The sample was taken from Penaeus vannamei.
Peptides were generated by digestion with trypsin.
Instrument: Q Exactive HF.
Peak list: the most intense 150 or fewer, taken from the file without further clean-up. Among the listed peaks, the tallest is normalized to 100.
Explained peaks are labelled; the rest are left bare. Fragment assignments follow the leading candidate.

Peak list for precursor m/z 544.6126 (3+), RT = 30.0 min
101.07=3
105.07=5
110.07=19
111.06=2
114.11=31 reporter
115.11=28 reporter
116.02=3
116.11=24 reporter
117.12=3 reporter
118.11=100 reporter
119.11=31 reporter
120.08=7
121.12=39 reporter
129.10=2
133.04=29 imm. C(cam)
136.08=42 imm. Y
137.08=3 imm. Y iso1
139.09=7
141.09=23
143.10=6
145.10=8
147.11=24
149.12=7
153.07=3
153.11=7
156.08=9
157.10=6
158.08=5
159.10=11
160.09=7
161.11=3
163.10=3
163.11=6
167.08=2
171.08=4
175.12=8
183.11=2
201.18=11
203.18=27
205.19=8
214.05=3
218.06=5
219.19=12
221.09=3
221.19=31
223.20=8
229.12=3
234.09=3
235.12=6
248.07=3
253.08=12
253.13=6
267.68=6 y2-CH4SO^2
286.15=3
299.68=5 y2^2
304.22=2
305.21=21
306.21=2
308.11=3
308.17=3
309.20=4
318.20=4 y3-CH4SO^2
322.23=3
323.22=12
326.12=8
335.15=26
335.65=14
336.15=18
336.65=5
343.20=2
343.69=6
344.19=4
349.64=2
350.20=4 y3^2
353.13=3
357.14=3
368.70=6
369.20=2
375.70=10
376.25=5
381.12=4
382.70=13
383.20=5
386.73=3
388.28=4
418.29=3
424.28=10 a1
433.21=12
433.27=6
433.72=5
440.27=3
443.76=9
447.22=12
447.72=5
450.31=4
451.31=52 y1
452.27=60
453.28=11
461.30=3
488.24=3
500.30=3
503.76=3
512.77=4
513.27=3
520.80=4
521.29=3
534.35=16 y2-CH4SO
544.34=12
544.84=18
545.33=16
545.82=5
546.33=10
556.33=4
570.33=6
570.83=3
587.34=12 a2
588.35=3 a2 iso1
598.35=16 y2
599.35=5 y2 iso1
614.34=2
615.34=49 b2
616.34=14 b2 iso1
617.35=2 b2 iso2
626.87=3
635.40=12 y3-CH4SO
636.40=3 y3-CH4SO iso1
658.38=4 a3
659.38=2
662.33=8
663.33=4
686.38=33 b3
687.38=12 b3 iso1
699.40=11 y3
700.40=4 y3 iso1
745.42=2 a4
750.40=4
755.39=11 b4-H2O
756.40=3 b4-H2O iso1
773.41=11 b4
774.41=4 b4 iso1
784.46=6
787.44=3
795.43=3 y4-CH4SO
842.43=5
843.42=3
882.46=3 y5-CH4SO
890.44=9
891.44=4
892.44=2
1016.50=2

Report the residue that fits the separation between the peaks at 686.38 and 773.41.
Measured gap 87.03 versus residue mass 87.03: a match to serine (S).

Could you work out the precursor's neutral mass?
The value is 1630.816 Da, the product of (m/z − 1.00728) and 3.

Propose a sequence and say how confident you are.
(itraq8)-FYASC(cam)TM(ox)K(itraq8) (prob. 90%)